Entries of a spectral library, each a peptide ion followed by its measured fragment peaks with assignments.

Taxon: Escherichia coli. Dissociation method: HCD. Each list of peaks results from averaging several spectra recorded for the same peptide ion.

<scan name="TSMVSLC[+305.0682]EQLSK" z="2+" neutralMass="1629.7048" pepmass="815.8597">
<Mz>116.07 129.10 130.09 136.08 143.08 147.11 161.09 169.13 171.08 183.15 189.09 203.12 211.14 212.10 215.14 217.12 219.08 229.16 230.11 233.13 234.15 244.13 244.17 261.13 286.18 302.12 312.19 313.20 314.17 319.17 320.13 347.23 391.20 419.20 475.29 497.28 498.27 499.27 516.29 527.29 528.30 529.31 530.31 597.32 598.33 599.33 604.33 778.35 798.41 883.37 939.43 996.45 1012.41 1038.49 1058.57 1083.48 1125.50 1182.55 1194.52 1212.53 1311.59 1313.60 1369.63 1442.64</Mz>
<RelativeIntensity>0.110 0.420 0.148 0.102 0.108 0.283 0.212 0.132 0.114 0.253 0.433 0.297 0.261 0.374 0.148 0.370 0.166 0.161 0.206 0.301 0.375 0.212 0.121 0.133 0.538 1.000 0.488 0.523 0.179 0.291 0.548 0.163 0.157 0.147 0.156 0.204 0.354 0.510 0.147 0.143 0.309 0.528 0.546 0.144 0.252 0.485 0.175 0.169 0.107 0.245 0.203 0.170 0.221 0.110 0.124 0.631 0.162 0.205 0.141 0.845 0.249 0.124 0.120 0.108</RelativeIntensity>
<ion>"" "y1-H2O" "y1-NH3" "" "" "y1" "a2" "" "b2-H2O" "" "b2" "" "" "" "" "y2-NH3" "" "" "" "" "y2" "" "" "" "" "b3-H2O" "" "" "" "" "b3" "y3" "a4" "b4" "y4" "" "" "" "" "" "" "" "" "" "" "" "y5" "" "" "" "" "" "y6" "" "" "" "y7" "" "y8-H2O" "y8" "y9" "" "" "y10"</ion>
</scan>
Match probability: 99%